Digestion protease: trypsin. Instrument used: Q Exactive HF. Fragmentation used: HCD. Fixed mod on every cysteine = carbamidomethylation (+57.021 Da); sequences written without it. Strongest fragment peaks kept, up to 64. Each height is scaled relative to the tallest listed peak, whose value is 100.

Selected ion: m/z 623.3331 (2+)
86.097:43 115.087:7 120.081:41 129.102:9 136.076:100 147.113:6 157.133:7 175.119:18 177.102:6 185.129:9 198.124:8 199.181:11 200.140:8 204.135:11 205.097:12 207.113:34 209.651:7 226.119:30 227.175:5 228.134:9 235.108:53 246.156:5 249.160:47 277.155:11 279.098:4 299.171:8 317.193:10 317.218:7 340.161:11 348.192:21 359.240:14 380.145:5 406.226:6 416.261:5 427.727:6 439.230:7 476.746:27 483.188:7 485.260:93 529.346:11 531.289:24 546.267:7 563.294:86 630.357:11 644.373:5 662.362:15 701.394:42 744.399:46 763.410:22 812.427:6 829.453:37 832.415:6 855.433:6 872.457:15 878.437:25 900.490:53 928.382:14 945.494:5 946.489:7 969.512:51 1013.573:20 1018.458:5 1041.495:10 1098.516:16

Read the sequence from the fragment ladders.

With m/z 623.3331 and charge 2+, the precursor has a neutral mass of 1244.652 Da.

y series, C-terminal residue first, counted from water plus a proton (19.018):
y1 175.119: +156.101 = R
y2 246.156: +71.037 = A
y3 359.240: +113.084 = L/I
y5 531.289: +172.049 = a gap that fits D + G (order open)
y6 630.357: +99.068 = V
y7 744.399: +114.042 = N
y8 872.457: +128.058 = Q
y9 969.512: +97.055 = P
Last y ion to whole peptide (MH+): 276.15 = a gap that fits L/I + Y (order open)

Sequence with mass gaps: [276.15 Da]PQNV[172.049 Da]LAR. Any L could be I.

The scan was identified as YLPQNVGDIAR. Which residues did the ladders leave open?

YL weighs 276.147, for the gap of 276.15.
GD weighs 172.048, for the gap of 172.049.
The whole peptide comes to 1244.651 Da, against 1244.652 measured.

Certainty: confident, 99%
Assignments: {"175.119": "y1+", "246.156": "y2+", "359.240": "y3+", "531.289": "y5+", "630.357": "y6+", "744.399": "y7+", "872.457": "y8+", "969.512": "y9+", "485.260": "y9++", "277.155": "b2+", "855.433": "y8-NH3+", "427.727": "y8-H2O++", "476.746": "y9-NH3++", "249.160": "a2+", "157.133": "int. IA-CO", "185.129": "int. IA", "198.124": "int. PQ-CO", "226.119": "int. PQ", "340.161": "int. PQN", "439.230": "int. PQNV", "86.097": "imm L/I", "136.076": "imm Y"}